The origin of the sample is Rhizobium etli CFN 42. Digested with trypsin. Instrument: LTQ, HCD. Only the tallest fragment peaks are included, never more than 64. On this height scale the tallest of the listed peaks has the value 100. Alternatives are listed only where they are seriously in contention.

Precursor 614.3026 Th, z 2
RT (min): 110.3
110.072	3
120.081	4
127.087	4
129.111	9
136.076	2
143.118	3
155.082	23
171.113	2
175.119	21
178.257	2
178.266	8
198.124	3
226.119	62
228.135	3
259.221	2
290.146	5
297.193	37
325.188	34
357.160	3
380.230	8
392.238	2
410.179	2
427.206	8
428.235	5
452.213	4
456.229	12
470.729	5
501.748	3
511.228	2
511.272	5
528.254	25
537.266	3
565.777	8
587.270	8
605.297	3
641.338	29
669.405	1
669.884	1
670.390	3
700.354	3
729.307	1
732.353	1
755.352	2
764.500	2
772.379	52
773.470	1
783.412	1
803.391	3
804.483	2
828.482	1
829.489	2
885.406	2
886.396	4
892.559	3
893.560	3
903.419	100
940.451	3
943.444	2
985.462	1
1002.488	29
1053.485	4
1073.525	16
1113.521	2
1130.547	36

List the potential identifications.
#1 PGAVMMITHDR (very high, 99%)

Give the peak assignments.
mz,ion
110.072,immonium H
127.087,a2
143.118,int AV-CO
155.082,b2
171.113,int AV
175.119,y1
198.124,a3
226.119,b3
228.135,int GAV
290.146,y2
297.193,a4
325.188,b4
410.179,y3-NH3
427.206,y3
428.235,a5
452.213,y7^2+
456.229,b5
501.748,y8^2+
511.228,y4-NH3
528.254,y4
537.266,y9^2+
565.777,y10^2+
587.270,b6
605.297,p-H2O^2+
641.338,y5
700.354,b7
755.352,y6-NH3
772.379,y6
885.406,y7-H2O
886.396,y7-NH3
903.419,y7
985.462,y8-NH3
1002.488,y8
1053.485,b10
1073.525,y9
1113.521,y10-NH3
1130.547,y10

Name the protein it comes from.
Energy-dependent translational throttle protein EttA (ettA, Q2K695), residues 203 to 213.